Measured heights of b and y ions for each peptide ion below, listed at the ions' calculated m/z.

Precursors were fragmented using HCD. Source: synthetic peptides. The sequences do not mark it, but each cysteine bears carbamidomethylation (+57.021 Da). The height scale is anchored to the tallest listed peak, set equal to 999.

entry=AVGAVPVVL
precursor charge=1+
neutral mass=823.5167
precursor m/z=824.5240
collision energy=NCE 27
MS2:
228.134=30 "b3"
231.170=70 "y2"
299.171=330 "b4"
398.240=250 "b5"
427.292=999 "y4"
495.293=60 "b6"
526.360=40 "y5"
594.361=120 "b7"
693.429=70 "b8"
$$$$

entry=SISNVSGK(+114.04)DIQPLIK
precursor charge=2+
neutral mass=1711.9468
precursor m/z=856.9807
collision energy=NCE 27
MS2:
147.113=90 "y1"
201.123=160 "b2"
260.197=150 "y2"
288.155=60 "b3"
373.281=30 "y3"
402.198=110 "b4"
470.334=659 "y4"
501.267=200 "b5"
588.299=60 "b6"
598.392=110 "y5"
606.851=80 "y10(2+)"
656.385=60 "y11(2+)"
711.476=120 "y6"
713.407=100 "y12(2+)"
756.923=400 "y13(2+)"
826.503=200 "y7"
887.458=60 "b8"
1002.485=50 "b9"
1068.641=90 "y8"
1115.569=70 "b10"
1125.663=390 "y9"
1212.695=999 "y10"
1243.628=170 "b11"
1311.763=140 "y11"
1512.838=80 "y13"
$$$$

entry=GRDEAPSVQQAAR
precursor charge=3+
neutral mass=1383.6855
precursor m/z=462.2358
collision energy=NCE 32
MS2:
175.119=240 "y1"
214.130=50 "b2"
246.156=140 "y2"
265.122=30 "b5(2+)"
287.159=30 "y5(2+)"
313.648=130 "b6(2+)"
317.193=340 "y3"
329.157=50 "b3"
357.164=60 "b7(2+)"
406.698=30 "b8(2+)"
428.735=60 "y8(2+)"
445.252=699 "y4"
458.199=300 "b4"
529.237=799 "b5"
573.310=999 "y5"
626.289=20 "b6"
672.379=190 "y6"
713.321=669 "b7"
759.411=180 "y7"
812.390=180 "b8"
856.464=30 "y8"
940.448=40 "b9"
$$$$

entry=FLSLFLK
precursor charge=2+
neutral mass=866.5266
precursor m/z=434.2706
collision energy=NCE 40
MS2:
147.113=723 "y1"
260.197=896 "y2"
261.160=448 "b2"
348.192=999 "b3"
407.265=539 "y3"
461.276=103 "b4"
520.349=103 "y4"
607.381=505 "y5"
720.465=138 "y6"
$$$$

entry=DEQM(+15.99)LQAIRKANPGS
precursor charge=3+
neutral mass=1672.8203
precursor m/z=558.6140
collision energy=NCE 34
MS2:
106.050=140 "y1"
163.071=20 "y2"
245.077=789 "b2"
260.124=999 "y3"
365.204=30 "y7(2+)"
373.135=160 "b3"
374.167=90 "y4"
421.746=40 "y8(2+)"
457.264=320 "y9(2+)"
520.171=80 "b4"
521.294=410 "y10(2+)"
573.299=40 "y6"
577.836=619 "y11(2+)"
651.353=480 "y12(2+)"
707.859=60 "b12(2+)"
715.383=340 "y13(2+)"
729.400=70 "y7"
784.896=120 "b14(2+)"
842.484=30 "y8"
913.521=70 "y9"
1041.580=50 "y10"
1154.664=40 "y11"
$$$$

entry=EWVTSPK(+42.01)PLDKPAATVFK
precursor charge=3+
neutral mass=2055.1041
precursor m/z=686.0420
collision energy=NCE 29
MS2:
147.113=50 "y1"
294.181=130 "y2"
316.129=320 "b2"
367.216=20 "y7(2+)"
393.250=30 "y3"
415.198=50 "b3"
494.297=20 "y4"
516.245=10 "b4"
565.334=20 "y5"
593.845=160 "y11(2+)"
678.898=100 "y12(2+)"
727.424=999 "y13(2+)"
733.424=150 "y7"
770.940=410 "y14(2+)"
821.464=440 "y15(2+)"
861.519=100 "y8"
870.998=240 "y16(2+)"
976.546=50 "y9"
1089.630=20 "y10"
1186.683=490 "y11"
1356.789=20 "y12"
1453.841=10 "y13"
$$$$

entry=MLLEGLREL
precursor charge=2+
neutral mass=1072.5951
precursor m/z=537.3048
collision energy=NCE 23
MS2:
132.102=20 "y1"
245.132=699 "b2"
261.145=20 "y2"
358.216=180 "b3"
407.236=10 "b7(2+)"
415.243=230 "y7(2+)"
417.246=80 "y3"
471.758=70 "b8(2+)"
487.258=120 "b4"
530.330=50 "y4"
544.280=20 "b5"
587.351=420 "y5"
657.364=20 "b6"
716.394=549 "y6"
813.465=50 "b7"
829.478=999 "y7"
942.562=160 "y8"
$$$$